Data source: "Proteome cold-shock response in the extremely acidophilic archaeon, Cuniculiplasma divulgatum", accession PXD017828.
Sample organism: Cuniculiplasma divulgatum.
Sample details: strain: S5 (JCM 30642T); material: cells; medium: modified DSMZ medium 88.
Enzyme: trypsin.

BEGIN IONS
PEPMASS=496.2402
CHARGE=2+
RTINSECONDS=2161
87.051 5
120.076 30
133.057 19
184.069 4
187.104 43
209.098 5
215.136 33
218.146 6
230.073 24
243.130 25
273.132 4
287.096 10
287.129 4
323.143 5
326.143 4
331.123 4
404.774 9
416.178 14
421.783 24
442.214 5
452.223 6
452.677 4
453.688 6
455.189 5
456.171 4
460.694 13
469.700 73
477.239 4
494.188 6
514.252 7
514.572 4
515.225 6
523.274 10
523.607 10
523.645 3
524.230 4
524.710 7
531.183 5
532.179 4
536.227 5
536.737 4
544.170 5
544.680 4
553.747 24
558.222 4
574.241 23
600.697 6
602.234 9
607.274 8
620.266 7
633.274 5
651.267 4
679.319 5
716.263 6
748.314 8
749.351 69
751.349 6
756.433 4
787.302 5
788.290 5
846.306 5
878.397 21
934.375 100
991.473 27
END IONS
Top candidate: IEAAMEEAK
P(correct): 0.98
PTMs: none
Molecular formula: C41H70N10O16S
Theoretical neutral mass: 990.4692 Da
Source protein: SBDS family ribosome maturation protein (CPM_0329, A0A1N5SVG5)
Precursor neutral mass: 990.466 Da
Matched peaks: 749.351 y7; 215.136 a2; 991.473 p; 243.130 b2; 878.397 y8; 607.274 y5; 218.146 y2